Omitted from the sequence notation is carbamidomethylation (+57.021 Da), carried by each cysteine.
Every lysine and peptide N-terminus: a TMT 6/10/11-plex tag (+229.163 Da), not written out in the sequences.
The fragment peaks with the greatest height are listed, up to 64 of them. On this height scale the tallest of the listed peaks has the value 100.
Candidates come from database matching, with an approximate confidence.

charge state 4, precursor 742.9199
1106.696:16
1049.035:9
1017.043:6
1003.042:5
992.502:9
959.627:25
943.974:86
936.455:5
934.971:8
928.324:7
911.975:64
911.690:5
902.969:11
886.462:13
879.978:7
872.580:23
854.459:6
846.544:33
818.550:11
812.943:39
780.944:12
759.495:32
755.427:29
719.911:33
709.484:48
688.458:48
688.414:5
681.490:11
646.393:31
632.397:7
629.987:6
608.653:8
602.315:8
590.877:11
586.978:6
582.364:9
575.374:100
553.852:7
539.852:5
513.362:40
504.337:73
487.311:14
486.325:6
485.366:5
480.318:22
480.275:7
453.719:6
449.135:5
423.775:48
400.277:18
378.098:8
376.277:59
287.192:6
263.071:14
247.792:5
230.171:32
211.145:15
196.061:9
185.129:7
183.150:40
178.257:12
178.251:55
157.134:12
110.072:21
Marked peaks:
mz,ion
376.277,y1
504.337,y2
575.374,y3
688.458,y4
759.495,y5
872.580,y6
287.192,b1
400.277,b2
513.362,b3
709.484,b5
846.544,b6
423.775,b6++
959.627,b7
480.318,b7++
1106.696,b8
553.852,b8++
582.364,b9++
646.393,b10++
719.911,b11++
755.427,b12++
812.943,b13++
886.462,b14++
943.974,b15++
992.502,b16++
1049.035,b17++
486.325,y2-H2O
487.311,y2-NH3
934.971,b15-H2O++
485.366,a3
681.490,a5
818.550,a6
157.134,internal LA-CO
183.150,internal IP-CO
185.129,internal LA
211.145,internal IP
263.071,internal DM[Oxidation]
378.098,internal DM[Oxidation]D
449.135,internal ADM[Oxidation]D
110.072,immonium H
230.171,cleaved tag
Call: GIIPVHIFGQM[Oxidation]ADM[Oxidation]DPILALAQK
Reliability: 0.99
Mods: oxidation on M11 and oxidation on M14 | Calculated monoisotopic mass: 2967.6332 Da | Explained intensity: 79% | Protein match: Glutamine--scyllo-inositol transaminase (Dhaf_4493, B8FWJ6) | Protein positions: 127-149 | Order not fixed by the main ion series: P4-V5

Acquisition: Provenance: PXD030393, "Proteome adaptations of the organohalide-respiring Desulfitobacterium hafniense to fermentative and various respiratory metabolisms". The sample was obtained from Desulfitobacterium hafniense DCB-2. Recorded for this sample: strain: DCB-2; material: cells; extract: OFF-Gel peptide fraction; fraction: 04. Proteins were subjected to digestion with trypsin. Acquired on Orbitrap Fusion Lumos with HCD.